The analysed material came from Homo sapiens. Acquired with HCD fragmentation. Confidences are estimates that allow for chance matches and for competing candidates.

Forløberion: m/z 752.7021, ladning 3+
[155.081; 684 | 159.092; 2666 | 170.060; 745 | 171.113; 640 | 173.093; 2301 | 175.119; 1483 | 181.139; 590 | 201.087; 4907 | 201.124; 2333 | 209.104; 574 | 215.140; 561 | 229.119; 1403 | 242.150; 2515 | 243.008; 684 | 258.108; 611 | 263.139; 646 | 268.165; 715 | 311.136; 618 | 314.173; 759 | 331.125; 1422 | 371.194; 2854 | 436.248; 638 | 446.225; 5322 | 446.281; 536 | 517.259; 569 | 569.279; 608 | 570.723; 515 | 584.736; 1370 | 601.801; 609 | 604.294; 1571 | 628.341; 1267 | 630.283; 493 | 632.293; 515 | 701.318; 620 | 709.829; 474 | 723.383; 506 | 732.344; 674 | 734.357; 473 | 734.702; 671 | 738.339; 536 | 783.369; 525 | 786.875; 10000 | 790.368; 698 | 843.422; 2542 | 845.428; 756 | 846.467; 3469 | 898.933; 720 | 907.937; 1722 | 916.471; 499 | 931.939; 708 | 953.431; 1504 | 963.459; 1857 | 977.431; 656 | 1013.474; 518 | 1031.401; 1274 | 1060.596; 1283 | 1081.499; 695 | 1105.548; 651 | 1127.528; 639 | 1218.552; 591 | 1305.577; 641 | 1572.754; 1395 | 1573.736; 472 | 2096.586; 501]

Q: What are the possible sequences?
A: AELQELPGLSHQYWSAPSDK
Assignment confidence: 0.99
Other possibilities: none close

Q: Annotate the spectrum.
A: 446.225 y4, 517.259 y5, 604.294 y6, 790.368 y7, 953.431 y8, 1081.499 y9, 1218.552 y10, 1305.577 y11, 709.829 y12++, 738.339 y13++, 1572.754 y14, 786.875 y14++, 843.422 y15++, 907.937 y16++, 201.087 b2, 314.173 b3, 701.318 y12-NH3++, 898.933 y16-H2O++, 963.459 y17-NH3++, 173.093 a2, 155.081 int PG, 171.113 int GL, 201.124 int LS, 242.150 int LQ, 258.108 int QE, 268.165 int LPG, 371.194 int ELQ, 159.092 immonium W

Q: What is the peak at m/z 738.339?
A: m/z 738.339 is due to y13++, that is, the last 13 residues (GLSHQYWSAPSDK), charge 2+.